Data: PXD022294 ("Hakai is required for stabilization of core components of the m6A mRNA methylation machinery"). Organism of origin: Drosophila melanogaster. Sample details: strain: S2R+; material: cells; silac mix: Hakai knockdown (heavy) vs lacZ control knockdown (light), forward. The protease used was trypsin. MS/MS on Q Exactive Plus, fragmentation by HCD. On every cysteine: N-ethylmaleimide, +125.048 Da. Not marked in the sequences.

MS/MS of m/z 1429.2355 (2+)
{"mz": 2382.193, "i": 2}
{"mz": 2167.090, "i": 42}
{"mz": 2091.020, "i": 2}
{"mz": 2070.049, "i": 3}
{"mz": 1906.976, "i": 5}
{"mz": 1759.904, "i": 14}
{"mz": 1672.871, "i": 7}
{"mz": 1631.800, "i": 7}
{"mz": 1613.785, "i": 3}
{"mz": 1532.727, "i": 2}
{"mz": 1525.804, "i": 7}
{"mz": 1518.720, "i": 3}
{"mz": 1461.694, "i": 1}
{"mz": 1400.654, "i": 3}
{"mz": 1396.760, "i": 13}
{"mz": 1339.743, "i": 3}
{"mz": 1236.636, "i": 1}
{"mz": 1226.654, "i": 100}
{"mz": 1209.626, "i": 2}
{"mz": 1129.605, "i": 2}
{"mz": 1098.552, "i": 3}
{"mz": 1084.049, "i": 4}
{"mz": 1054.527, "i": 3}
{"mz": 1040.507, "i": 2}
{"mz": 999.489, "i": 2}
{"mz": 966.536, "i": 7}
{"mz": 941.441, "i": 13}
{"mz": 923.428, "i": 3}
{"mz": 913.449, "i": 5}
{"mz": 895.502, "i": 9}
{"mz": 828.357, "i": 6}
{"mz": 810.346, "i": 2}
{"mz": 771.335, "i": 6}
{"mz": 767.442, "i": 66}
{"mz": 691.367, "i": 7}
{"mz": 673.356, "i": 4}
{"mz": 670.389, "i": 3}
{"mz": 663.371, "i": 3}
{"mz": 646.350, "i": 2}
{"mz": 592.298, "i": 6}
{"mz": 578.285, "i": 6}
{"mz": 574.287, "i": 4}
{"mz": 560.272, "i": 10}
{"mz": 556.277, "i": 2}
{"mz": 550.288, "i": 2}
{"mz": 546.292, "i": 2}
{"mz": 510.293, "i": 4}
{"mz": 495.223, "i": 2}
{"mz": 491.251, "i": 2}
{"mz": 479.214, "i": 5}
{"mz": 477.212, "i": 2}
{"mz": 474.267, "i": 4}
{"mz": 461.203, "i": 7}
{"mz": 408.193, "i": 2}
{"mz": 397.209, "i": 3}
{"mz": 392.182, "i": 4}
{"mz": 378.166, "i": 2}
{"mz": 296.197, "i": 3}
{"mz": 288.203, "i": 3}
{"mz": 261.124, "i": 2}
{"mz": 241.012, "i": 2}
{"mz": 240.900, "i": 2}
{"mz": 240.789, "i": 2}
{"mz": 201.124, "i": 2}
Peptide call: LSLYDVPYFSFEGIPYAQPPVGELR
Conf.: confident, 99%
PTMs: none; Formula: C137H197N29O38; Calculated mass: 2856.4374 Da; Share of listed intensity explained: 82%; Bonds covered: 18 of 24; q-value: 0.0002; Protein match: Carboxylic ester hydrolase (alpha-Est7, Q9VIB5); Position in protein: 48-72; Taxon: Drosophila melanogaster
Assignments: 1226.654 [y11]; 767.442 [y7]; 2167.090 [y19]; 1759.904 [y16]; 1396.760 [y13]; 895.502 [y8]; 966.536 [y9]; 1525.804 [y14]; 1631.800 [b14]; 691.367 [b6]; 1672.871 [y15]; 771.335 [internal PYFSFE]; 592.298 [b5]; 1906.976 [y17]; 479.214 [internal SLYD]; 474.267 [y4]; 673.356 [b6-H2O]; 1084.049 [y19++]; 574.287 [b5-H2O]; 392.182 [internal LYD]; 1339.743 [y12]; 663.371 [a6]; 296.197 [b3-H2O]; 670.389 [y6]; 2070.049 [y18]; 397.209 [internal EGIP]; 1613.785 [b14-H2O]; 1098.552 [b9]; 288.203 [y2]; 1518.720 [b13]; 408.193 [internal PYF]; 495.223 [internal PYFS]; 201.124 [b2]; 2091.020 [b18]; 378.166 [internal YDV]; 491.251 [internal LYDV]; 1129.605 [y10]; 261.124 [internal PY]; 1209.626 [y11-NH3]; 1461.694 [b12]